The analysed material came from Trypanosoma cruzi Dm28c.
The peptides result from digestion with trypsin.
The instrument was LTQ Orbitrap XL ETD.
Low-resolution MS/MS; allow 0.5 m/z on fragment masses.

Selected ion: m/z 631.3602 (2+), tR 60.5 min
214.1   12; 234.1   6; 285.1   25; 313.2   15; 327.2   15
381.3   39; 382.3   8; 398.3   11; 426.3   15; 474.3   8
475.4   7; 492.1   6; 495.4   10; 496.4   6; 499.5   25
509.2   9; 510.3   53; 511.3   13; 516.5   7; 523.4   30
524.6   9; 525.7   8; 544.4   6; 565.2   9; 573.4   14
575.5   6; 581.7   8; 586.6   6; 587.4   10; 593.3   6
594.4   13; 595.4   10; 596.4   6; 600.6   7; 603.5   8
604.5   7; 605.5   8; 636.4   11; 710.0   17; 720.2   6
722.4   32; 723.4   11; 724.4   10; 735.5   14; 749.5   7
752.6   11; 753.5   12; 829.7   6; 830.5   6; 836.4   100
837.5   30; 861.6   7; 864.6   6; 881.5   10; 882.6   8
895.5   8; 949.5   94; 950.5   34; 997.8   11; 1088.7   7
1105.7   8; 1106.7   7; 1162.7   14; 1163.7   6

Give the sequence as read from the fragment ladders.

From precursor m/z 631.3602 and charge 2+, the neutral mass comes to 1260.706 Da.

For the y series, read from the C-terminus and start from water plus a proton (19.018):
y2 234.1: +215.1 = tentatively K/Q + S, or N + T, order unknown
y3 381.3: +147.2 = F
y4 510.3: +129.0 = E
y6 722.4: +212.1 = tentatively D + P, or L/I + V, order unknown
y7 836.4: +114.0 = N
y8 949.5: +113.1 = L/I
y ion 1105.7: +156.2 = tentatively R, or G + V, order unknown
y ion 1162.7: +57.0 = G
The gap from the last y ion to the whole peptide (MH+) is 99.0, which corresponds to V

b ladder (N-terminus first), start = proton (1.007):
b ion 214.1: +213.1 = tentatively G + R, or N + V, order unknown
b ion 313.2: +99.1 = V
b ion 426.3: +113.1 = L/I
b ion 752.6: +326.3 = perhaps Y + Y
b ion 881.5: +128.9 = E
The gap from the last b ion to the whole peptide (MH+, less water) is 362.2, which corresponds to residues not identified by this step

Given the precursor mass, the b ion at 214.1 and the y ion at 1105.7 break bonds that are 57.1 apart: G

From these steps alone: VGGVLN[212.1]EF[215.1]. Each L may be isoleucine.

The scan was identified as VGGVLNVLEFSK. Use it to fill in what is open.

212.1: VL, 212.152 by calculation
215.1: SK, 215.127 by calculation
Total: 1260.708 Da calculated, 1260.706 Da from the precursor.

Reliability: 0.99
Labelled peaks:
* 234.1 = y2
* 381.3 = y3
* 510.3 = y4
* 722.4 = y6
* 836.4 = y7
* 949.5 = y8
* 1105.7 = y10
* 1162.7 = y11
* 214.1 = b3
* 313.2 = b4
* 426.3 = b5
* 752.6 = b8
* 881.5 = b9
* 605.5 = y5-H2O
* 1088.7 = y10-NH3
* 544.4 = y10-H2O^2
* 523.4 = b6-NH3
* 735.5 = b8-NH3
* 864.6 = b9-NH3
* 398.3 = a5
* 382.3 = y3 isotope
* 511.3 = y4 isotope
* 524.6 = b6-NH3 isotope
* 723.4 = y6 isotope
* 837.5 = y7 isotope
* 950.5 = y8 isotope
* 1163.7 = y11 isotope